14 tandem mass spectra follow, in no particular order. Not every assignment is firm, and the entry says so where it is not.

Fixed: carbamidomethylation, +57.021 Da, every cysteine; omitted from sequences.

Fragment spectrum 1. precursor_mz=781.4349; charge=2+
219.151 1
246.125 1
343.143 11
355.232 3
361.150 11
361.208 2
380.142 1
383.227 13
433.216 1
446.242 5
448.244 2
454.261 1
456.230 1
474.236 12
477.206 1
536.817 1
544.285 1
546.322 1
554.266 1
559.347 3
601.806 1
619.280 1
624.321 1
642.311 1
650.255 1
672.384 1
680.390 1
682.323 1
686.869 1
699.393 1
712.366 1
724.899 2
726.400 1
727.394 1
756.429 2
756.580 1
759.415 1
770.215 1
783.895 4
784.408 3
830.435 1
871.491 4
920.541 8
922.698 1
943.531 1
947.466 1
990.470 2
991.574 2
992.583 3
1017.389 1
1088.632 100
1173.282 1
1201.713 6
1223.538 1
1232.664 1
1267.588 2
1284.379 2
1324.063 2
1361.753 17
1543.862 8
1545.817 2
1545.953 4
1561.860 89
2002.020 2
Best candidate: LSCLPAFK[hydroxyisobutyryl]DLIAK
Estimated confidence: 0.85
Lower-ranked matches: none close
Organism: Mus musculus; Order not shown by the fragments: F7-K8, D9-K13
Peak assignments: b3-H2O = 343.143; b3 = 361.150; a4 = 446.242; b4-H2O = 456.230; b4 = 474.236; y5 = 559.347; b6-H2O = 624.321; y11-H2O(2+) = 672.384; y12(2+) = 724.899; y7 = 920.541; y8 = 991.574; y8 M+1 = 992.583; y9 = 1088.632; y10 = 1201.713; y11 = 1361.753; p = 1561.860

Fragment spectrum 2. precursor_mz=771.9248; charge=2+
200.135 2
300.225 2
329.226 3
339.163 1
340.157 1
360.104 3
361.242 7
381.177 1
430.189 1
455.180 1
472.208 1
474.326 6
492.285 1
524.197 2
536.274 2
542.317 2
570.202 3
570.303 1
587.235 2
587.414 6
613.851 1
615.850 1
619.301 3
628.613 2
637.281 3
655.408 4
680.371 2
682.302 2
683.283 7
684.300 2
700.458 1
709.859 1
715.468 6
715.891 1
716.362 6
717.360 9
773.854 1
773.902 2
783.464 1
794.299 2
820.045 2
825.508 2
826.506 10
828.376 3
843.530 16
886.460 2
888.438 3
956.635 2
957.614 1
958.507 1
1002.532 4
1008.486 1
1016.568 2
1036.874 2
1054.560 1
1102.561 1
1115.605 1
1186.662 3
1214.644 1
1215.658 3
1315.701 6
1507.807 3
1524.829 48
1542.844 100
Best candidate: QVEDDIQQLLK[hydroxyisobutyryl]K
Estimated confidence: 0.80
Lower-ranked matches: QVEDDIQQLLKK[hydroxyisobutyryl] (0.10)
Same sequence; the site is what is uncertain.
Organism: Mus musculus
Peak assignments, taking the likeliest candidate: b3-H2O = 339.163; b3-NH3 = 340.157; int(EDD) = 360.104; y2 = 361.242; b4-NH3 = 455.180; b4 = 472.208; y3 = 474.326; b5-NH3 = 570.202; b5 = 587.235; y4 = 587.414; b6-H2O = 682.302; b6-NH3 = 683.283; y5 = 715.468; y6-NH3 = 826.506; b7 = 828.376; y6 = 843.530; y9 = 1186.662; y10 = 1315.701

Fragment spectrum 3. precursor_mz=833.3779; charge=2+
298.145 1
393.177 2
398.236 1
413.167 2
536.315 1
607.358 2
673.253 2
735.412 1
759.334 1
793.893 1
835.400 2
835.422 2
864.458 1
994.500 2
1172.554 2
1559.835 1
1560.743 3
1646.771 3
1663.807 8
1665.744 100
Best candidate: PAEDMEEEQAFK[hydroxyisobutyryl]R
Estimated confidence: 0.40
Lower-ranked matches: none close
Peak assignments: b3 = 298.145; b4 = 413.167; y3 = 536.315; y4 = 607.358; b6 = 673.253; y5 = 735.412; y6 = 864.458; p = 1665.744

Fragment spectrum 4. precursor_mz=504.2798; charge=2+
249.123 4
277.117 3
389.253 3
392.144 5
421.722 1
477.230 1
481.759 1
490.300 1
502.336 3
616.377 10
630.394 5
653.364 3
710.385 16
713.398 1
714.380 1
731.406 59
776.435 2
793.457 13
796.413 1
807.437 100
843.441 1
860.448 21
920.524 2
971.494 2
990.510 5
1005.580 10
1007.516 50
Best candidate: SLPGYK[hydroxyisobutyryl]TR
Estimated confidence: 0.90
Lower-ranked matches: none close
Organism: Mus musculus; Order not shown by the fragments: K6-R8
Peak assignments: y3 = 490.300; y4 = 653.364; y5 = 710.385; b6-H2O = 714.380; y6 = 807.437; y7 = 920.524

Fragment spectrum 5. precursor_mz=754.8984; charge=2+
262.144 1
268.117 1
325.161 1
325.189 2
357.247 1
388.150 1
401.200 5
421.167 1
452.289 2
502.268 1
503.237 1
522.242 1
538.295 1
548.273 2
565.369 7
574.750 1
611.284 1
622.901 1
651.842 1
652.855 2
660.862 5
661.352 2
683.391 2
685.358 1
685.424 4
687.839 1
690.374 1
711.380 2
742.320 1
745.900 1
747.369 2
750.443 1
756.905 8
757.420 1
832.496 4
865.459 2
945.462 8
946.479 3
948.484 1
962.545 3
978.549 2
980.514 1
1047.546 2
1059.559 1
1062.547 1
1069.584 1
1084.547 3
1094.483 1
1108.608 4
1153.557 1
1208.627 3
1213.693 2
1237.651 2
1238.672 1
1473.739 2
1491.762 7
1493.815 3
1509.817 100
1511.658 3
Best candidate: GK[hydroxyisobutyryl]EFEFSQLPLK
Estimated confidence: 0.40
Lower-ranked matches: none close
Peak assignments: y3 = 357.247; b3 = 401.200; b4 = 548.273; y6 = 685.424; p-H2O(2+) = 745.900; y7 = 832.496; y9 = 1108.608; y10 = 1237.651

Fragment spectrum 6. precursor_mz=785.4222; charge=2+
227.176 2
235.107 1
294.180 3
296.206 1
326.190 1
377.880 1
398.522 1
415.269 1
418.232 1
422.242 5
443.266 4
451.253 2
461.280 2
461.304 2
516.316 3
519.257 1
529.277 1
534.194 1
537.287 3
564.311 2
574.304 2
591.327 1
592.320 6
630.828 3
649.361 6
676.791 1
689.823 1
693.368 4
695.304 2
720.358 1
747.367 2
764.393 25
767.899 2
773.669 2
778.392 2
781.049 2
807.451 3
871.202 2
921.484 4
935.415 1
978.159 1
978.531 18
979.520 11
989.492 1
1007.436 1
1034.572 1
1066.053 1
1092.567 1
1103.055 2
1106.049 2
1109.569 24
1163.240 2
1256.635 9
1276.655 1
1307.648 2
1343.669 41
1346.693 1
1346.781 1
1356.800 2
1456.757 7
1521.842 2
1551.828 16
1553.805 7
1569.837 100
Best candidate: LLSFMK[hydroxyisobutyryl]DLNQFK
Estimated confidence: 0.90
Lower-ranked matches: none close
Organism: Mus musculus; Order not shown by the fragments: F11-K12
Peak assignments: b2 = 227.176; int(SF) = 235.107; y2 = 294.180; y3 = 422.242; b4-H2O = 443.266; b4 = 461.280; y4-NH3 = 519.257; b5-H2O = 574.304; b5 = 592.320; y5 = 649.361; y11-NH3(2+) = 720.358; y6-NH3 = 747.367; y6 = 764.393; b7 = 921.484; y7 = 978.531; b8 = 1034.572; y8 = 1109.569; y9 = 1256.635; b10 = 1276.655; y10 = 1343.669; y11 = 1456.757; p = 1569.837

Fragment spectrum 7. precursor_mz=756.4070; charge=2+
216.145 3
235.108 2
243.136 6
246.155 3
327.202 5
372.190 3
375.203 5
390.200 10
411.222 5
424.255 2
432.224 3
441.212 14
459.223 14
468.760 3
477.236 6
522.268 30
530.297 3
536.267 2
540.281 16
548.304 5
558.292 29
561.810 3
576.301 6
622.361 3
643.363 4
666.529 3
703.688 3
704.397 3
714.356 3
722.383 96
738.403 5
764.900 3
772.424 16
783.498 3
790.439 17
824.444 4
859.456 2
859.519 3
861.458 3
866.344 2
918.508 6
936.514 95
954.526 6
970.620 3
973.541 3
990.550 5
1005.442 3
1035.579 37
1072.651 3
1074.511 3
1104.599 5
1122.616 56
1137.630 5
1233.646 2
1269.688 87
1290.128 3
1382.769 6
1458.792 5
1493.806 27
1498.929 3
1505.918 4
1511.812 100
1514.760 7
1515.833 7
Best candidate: ELFSVK[hydroxyisobutyryl]SLFEAR
Estimated confidence: 0.90
Lower-ranked matches: none close
Organism: Mus musculus; Order not shown by the fragments: S7-L8, A11-R12
Peak assignments: int(FS) = 235.108; b2 = 243.136; y2 = 246.155; b3-H2O = 372.190; y3 = 375.203; b3 = 390.200; b4-H2O = 459.223; y7(2+) = 468.760; b4 = 477.236; y4 = 522.268; b5-H2O = 558.292; y9(2+) = 561.810; b5 = 576.301; y6 = 722.383; b6-H2O = 772.424; b6 = 790.439; b7-H2O = 859.456; y7-H2O = 918.508; y7 = 936.514; b8-NH3 = 973.541; b8 = 990.550; y8 = 1035.579; y9-H2O = 1104.599; y9 = 1122.616; b9 = 1137.630; y10 = 1269.688; y11 = 1382.769; p = 1511.812

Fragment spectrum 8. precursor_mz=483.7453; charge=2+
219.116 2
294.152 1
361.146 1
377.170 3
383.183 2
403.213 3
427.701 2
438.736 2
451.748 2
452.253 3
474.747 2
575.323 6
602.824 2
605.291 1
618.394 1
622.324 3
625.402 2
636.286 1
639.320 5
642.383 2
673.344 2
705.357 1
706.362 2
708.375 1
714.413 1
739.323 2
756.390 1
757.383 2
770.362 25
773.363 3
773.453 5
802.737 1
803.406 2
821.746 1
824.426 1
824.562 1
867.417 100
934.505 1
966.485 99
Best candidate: VPMMK[hydroxyisobutyryl]M[Oxidation]K
Estimated confidence: 0.85
Lower-ranked matches: none close
Order not shown by the fragments: M4-K5, M6-K7
Peak assignments: y2 = 294.152; y5-NH3(2+) = 377.170; p-CH4SO(2+) = 451.748; y4-CH4SO = 575.323; y4 = 639.320; b5 = 673.344; y5-CH4SO = 706.362; y5 = 770.362; y6 = 867.417; p = 966.485

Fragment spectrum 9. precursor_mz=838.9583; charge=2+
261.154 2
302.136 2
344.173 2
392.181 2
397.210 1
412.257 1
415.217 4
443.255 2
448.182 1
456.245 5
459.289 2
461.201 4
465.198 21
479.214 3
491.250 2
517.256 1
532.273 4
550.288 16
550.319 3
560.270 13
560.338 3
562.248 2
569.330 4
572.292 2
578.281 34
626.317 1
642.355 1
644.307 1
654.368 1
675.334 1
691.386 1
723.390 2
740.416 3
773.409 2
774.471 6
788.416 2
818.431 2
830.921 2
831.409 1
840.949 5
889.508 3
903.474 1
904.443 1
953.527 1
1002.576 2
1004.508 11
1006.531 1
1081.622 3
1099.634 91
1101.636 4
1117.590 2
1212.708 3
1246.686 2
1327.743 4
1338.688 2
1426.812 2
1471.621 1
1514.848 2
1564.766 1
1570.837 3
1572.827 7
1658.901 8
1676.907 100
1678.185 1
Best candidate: YSVDIPLDK[hydroxyisobutyryl]TVVNK
Estimated confidence: 0.90
Lower-ranked matches: none close
Organism: Mus musculus; Order not shown by the fragments: Y1-S2, N13-K14
Peak assignments: y2 = 261.154; int(SVD) = 302.136; int(SVDI) = 415.217; y4 = 459.289; b4 = 465.198; b9-H2O(2+) = 550.288; y9(2+) = 550.319; b5-H2O = 560.270; y5 = 560.338; b5 = 578.281; b6 = 675.334; int(PLDK[hydroxyisobutyryl]TV) = 740.416; y6 = 774.471; b7 = 788.416; y7 = 889.508; y8 = 1002.576; y9-H2O = 1081.622; y9 = 1099.634; y10 = 1212.708; y11 = 1327.743; y12 = 1426.812; p = 1676.907

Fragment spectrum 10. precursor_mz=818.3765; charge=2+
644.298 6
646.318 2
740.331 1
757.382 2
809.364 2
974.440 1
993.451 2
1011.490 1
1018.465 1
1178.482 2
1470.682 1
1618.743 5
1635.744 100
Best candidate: VGTK[Lactyl]CCTLPEDQR
Estimated confidence: 0.40
Lower-ranked matches: none close
Peak assignments: y5 = 644.298; y11(2+) = 740.331; y6 = 757.382; p-H2O(2+) = 809.364; b8-H2O = 974.440; y8 = 1018.465; y9 = 1178.482; p = 1635.744

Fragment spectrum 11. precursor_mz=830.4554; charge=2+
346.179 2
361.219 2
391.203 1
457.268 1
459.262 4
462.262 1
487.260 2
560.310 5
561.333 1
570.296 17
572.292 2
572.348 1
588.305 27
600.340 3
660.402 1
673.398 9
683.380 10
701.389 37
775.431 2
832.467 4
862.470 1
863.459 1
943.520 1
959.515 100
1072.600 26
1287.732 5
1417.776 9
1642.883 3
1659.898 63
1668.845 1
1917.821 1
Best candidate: ELMK[hydroxyisobutyryl]LPSDVVTSVR
Estimated confidence: 0.90
Lower-ranked matches: none close
Organism: Mus musculus; Order not shown by the fragments: E1-L2, M3-K4, S12-R14
Peak assignments: a3 = 346.179; y3 = 361.219; int(LMK[hydroxyisobutyryl]) = 459.262; y4 = 462.262; a4 = 560.310; y5 = 561.333; b4-H2O = 570.296; int(LMK[hydroxyisobutyryl]L) = 572.348; b4 = 588.305; y6 = 660.402; a5 = 673.398; b5-H2O = 683.380; b5 = 701.389; y7 = 775.431; y8 = 862.470; y9 = 959.515; y10 = 1072.600; y12 = 1417.776; p = 1659.898

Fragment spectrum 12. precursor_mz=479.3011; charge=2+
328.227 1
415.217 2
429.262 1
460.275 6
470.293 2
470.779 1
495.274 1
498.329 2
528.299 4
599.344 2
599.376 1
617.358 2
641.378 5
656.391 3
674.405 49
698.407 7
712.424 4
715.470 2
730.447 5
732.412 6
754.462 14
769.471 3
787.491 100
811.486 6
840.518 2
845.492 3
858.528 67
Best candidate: VAIK[hydroxyisobutyryl]EALK
Estimated confidence: 0.90
Lower-ranked matches: none close
Organism: Mus musculus; Order not shown by the fragments: E5-A6
Peak assignments: int(K[hydroxyisobutyryl]EA) = 415.217; y4 = 460.275; p-H2O(2+) = 470.293; b4 = 498.329; int(AIK[hydroxyisobutyryl]E) = 528.299; y5-H2O = 656.391; y5 = 674.405; b6 = 698.407; y6 = 787.491; b7 = 811.486; y7-H2O = 840.518; y7 = 858.528

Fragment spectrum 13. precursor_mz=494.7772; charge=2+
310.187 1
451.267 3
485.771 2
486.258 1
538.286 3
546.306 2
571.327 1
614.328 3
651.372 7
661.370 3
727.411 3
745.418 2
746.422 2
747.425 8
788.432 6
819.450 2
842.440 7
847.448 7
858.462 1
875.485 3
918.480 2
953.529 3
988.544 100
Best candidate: K[Lactyl]HIYIDK
Estimated confidence: 0.75
Lower-ranked matches: none close
Peak assignments: a2 = 310.187; b3 = 451.267; p-H2O(2+) = 485.771; p-NH3(2+) = 486.258; y4 = 538.286; b4 = 614.328; y5 = 651.372; b5 = 727.411; y6 = 788.432; b6 = 842.440; p = 988.544

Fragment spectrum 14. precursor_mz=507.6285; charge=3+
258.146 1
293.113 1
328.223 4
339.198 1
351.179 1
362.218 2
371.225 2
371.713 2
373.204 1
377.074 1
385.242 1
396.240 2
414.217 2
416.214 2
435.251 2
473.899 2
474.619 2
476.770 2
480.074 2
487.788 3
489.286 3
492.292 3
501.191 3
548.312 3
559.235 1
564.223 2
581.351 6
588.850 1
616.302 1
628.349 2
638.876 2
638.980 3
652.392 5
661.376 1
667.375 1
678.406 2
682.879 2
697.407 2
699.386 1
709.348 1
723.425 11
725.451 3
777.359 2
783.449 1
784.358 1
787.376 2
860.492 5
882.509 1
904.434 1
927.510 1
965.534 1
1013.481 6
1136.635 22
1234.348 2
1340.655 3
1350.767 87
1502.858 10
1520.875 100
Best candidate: GLK[hydroxyisobutyryl]YIHAAGVIHR
Estimated confidence: 0.80
Lower-ranked matches: none close
Peak assignments: int(LK[hydroxyisobutyryl]) = 328.223; y7(2+) = 362.218; b3 = 385.242; int(YIH) = 414.217; b7(2+) = 435.251; b4 = 548.312; y5 = 581.351; int(K[hydroxyisobutyryl]YIH) = 628.349; y6 = 652.392; y11-NH3(2+) = 667.375; y7 = 723.425; y8 = 860.492; y10 = 1136.635; y11 = 1350.767; p = 1520.875

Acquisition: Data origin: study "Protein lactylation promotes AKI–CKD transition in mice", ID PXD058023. Taxonomy: Mus musculus. Enzymatic digestion was performed using trypsin. Tandem mass spectra were obtained on timsTOF Pro. Fragment peaks have been charge-reduced to 1+ wherever their charge could be determined.